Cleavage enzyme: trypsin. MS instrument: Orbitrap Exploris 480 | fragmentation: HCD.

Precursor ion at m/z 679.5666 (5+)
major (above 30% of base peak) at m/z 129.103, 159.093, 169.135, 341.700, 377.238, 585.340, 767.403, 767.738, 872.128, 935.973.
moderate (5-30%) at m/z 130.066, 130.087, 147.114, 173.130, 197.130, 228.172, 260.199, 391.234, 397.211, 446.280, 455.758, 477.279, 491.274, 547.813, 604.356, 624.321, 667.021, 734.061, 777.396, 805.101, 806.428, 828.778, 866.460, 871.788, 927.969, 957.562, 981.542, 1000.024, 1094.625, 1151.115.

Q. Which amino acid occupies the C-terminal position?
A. That is lysine (K).

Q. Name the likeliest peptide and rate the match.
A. KNKDVPVEALTTVKPYC[Carbamidomethyl]NEIHAQAQLWLK - very strong, 99%

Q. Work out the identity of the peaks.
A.
m/z 129.103: y1-H2O
m/z 130.087: y1-NH3
m/z 147.114: y1
m/z 159.093: immonium W
m/z 169.135: int VP-CO
m/z 197.130: int VP
m/z 228.172: int VK
m/z 260.199: y2
m/z 341.700: b6++
m/z 391.234: b7++
m/z 397.211: int PVEA
m/z 446.280: y3
m/z 455.758: b8++
m/z 491.274: b9++
m/z 547.813: b10++
m/z 585.340: b5
m/z 604.356: y10++
m/z 624.321: y15+++
m/z 667.021: y16+++
m/z 767.403: b20+++
m/z 767.738: b20+++ iso1
m/z 805.101: y20+++
m/z 828.778: y21+++
m/z 871.788: y22+++
m/z 872.128: y22+++ iso1
m/z 935.973: y15++
m/z 957.562: y8
m/z 981.542: b9
m/z 1000.024: y16++
m/z 1094.625: b10

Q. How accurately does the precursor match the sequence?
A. The mass error is +1.5 ppm, as the calculated m/z is 679.5656.

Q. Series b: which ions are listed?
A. b5, b6, b7, b8, b9, b10 and b20.